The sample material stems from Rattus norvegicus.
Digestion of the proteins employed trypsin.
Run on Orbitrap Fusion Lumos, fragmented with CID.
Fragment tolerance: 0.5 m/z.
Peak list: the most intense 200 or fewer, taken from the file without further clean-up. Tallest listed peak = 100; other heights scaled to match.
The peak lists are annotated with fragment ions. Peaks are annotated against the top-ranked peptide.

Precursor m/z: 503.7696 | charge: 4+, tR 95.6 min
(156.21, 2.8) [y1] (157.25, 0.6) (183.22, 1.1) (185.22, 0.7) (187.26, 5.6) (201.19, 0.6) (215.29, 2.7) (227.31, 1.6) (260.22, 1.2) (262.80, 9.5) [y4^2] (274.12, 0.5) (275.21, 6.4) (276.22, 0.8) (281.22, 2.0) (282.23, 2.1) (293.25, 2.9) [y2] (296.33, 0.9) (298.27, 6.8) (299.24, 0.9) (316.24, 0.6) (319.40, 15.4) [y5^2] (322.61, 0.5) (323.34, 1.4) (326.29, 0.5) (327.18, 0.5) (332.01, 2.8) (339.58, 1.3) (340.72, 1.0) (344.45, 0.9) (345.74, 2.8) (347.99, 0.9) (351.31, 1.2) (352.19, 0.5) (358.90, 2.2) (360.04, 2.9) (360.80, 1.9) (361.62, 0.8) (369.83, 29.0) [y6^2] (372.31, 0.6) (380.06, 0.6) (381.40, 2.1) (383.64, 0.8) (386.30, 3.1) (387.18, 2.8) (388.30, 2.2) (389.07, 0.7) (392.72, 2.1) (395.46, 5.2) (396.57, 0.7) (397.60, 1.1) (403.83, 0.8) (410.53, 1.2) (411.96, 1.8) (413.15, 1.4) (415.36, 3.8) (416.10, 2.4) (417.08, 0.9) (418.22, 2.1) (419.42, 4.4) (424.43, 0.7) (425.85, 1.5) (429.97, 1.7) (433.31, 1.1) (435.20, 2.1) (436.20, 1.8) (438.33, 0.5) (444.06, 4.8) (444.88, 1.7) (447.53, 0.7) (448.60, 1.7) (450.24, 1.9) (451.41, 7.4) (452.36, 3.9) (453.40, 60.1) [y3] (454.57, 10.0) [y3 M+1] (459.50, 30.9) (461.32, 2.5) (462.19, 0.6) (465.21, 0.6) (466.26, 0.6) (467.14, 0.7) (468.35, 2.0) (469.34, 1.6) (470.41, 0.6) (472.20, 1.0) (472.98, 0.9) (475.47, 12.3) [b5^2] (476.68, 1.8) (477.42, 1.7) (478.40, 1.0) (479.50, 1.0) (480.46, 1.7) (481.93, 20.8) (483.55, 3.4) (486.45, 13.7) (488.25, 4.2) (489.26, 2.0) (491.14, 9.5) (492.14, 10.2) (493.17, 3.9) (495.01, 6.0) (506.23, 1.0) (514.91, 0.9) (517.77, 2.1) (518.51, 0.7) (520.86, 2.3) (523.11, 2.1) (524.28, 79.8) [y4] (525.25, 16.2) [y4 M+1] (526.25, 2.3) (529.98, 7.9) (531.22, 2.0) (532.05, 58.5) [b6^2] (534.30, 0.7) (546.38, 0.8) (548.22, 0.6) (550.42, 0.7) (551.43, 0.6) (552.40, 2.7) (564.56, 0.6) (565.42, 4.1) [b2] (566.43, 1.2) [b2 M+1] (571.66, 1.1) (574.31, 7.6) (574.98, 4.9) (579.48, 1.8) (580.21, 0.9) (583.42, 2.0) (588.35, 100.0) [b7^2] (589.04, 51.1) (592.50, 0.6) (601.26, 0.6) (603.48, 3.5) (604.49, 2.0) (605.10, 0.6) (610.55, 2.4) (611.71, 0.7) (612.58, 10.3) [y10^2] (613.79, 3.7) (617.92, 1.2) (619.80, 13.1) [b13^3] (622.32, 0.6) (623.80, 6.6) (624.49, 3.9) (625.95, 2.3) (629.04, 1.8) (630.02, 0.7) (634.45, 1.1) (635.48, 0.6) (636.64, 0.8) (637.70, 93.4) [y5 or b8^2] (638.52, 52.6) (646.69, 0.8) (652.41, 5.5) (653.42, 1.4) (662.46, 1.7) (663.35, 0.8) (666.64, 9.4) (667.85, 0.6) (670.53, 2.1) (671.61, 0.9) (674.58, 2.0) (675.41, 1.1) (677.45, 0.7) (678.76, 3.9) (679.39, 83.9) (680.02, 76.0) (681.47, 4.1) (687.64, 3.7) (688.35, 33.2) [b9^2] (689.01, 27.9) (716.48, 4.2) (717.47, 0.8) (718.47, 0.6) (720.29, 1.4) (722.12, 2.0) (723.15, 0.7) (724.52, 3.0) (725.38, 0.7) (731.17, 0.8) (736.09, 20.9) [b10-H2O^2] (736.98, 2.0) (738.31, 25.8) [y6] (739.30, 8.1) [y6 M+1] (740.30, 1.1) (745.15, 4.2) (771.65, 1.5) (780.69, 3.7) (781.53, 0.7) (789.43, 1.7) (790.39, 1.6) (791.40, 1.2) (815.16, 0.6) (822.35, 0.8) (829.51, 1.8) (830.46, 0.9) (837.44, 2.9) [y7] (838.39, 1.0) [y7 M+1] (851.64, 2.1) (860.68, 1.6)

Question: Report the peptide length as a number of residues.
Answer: Its length is 14 residues.

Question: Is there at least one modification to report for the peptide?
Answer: Yes. To be listed: a TMTpro tag on the N-terminus, carbamidomethylation on C5 and carbamidomethylation on C12.

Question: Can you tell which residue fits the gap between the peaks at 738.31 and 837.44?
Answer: Observed difference: 99.13. Matching residue: valine (V). Residue mass: 99.07.

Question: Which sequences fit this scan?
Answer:
- [TMTpro]-FLSHC[Carbamidomethyl]LLVTLAC[Carbamidomethyl]HH (0.99)